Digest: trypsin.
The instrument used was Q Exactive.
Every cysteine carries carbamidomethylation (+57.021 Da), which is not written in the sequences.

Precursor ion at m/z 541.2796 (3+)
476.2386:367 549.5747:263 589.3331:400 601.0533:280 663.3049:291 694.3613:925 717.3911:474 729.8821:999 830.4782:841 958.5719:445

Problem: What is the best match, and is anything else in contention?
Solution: YAGDQEKIQLETAR, probability 99%

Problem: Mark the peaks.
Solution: 589.3331 is y5, 694.3613 is y12++, 717.3911 is y6, 729.8821 is y13++, 830.4782 is y7, 958.5719 is y8

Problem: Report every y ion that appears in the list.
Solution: y5, y6, y7, y8, y12 and y13.

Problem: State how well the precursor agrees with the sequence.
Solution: Calc. m/z 541.2775, error +3.8 ppm.

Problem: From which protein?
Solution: ALBINO3-like protein 1, chloroplastic (ALB4, Q9FYL3), residues 167 to 180; it is shared, with other genes numbering 1.

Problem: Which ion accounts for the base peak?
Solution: For m/z 729.8821, the assignment is y13++: the last 13 residues (AGDQEKIQLETAR), charge 2+.